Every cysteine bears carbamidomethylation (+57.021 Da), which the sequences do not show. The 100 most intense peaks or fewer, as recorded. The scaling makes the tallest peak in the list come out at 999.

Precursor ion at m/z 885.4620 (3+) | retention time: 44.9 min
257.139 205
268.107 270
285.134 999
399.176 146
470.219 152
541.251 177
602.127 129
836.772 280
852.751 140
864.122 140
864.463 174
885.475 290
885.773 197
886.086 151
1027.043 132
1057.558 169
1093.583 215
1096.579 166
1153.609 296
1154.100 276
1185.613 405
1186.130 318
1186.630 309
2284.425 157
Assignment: FHNAAGQVQELPRDAVLDSLAM(+15.99)KK
Chance of being right: 0.60
Other candidates: none close
Assigned peaks: 257.139 = a2, 285.134 = b2, 399.176 = b3, 470.219 = b4, 541.251 = b5, 864.122 = parent-CH4SO+++, 864.463 = parent-CH4SO+++ isotope, 1057.558 = y19++, 1185.613 = y22++

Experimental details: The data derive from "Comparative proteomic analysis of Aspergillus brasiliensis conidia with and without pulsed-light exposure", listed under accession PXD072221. Organism of origin: Aspergillus brasiliensis CBS 101740. Digestion was done with trypsin. Instrument: Q Exactive HF.